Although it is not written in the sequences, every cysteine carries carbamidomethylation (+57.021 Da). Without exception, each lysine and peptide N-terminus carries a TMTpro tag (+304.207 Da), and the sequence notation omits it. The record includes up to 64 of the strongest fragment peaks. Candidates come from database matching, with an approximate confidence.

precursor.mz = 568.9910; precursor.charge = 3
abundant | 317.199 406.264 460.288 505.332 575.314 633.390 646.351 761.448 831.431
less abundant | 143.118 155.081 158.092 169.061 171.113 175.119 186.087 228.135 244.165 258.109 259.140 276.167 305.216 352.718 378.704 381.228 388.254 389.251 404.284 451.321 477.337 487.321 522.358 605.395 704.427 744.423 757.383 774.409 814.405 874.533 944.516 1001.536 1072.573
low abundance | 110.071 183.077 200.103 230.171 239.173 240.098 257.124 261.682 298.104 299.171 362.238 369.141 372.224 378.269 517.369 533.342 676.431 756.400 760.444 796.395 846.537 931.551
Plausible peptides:
- TVQAGLGQADALTR | confident
PTMs: only the fixed ones | Molecular formula: C66[13C]7H126N20[15N]2O24 | Monoisotopic mass: 1703.9491 Da | Explained intensity: 84% | Order taken from the database: none
Marked peaks: b5 761.448, y8 831.431, b2 505.332, b3 633.390, y4 460.288, y6 646.351, b1 406.264, y5 575.314, b4 704.427, y1 175.119, y7 774.409, y10 1001.536, y8-NH3 814.405, int. GL-CO 143.118, int. GQ 186.087, y11 1072.573, y2 276.167, y3 389.251, b5-NH3 744.423, y2-NH3 259.140, y9 944.516, b2-H2O 487.321, y7-NH3 757.383, int. GL 171.113, y7-H2O²⁺ 378.704, a2 477.337, whole tag 305.216, a3 605.395, int. ADA 258.109, b6 874.533, y1-NH3 158.092, int. VQ 228.135, y3-NH3 372.224, int. QAG 257.124, int. QA 200.103, a4 676.431, b7 931.551, a6 846.537, y7-H2O 756.400, a1 378.269, int. VQA 299.171

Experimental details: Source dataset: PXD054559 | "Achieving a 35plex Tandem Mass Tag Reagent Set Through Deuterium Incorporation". Taxon: Homo sapiens. Sample conditions: material: cells. Peptides were produced with trypsin as the protease. Frag. method: HCD.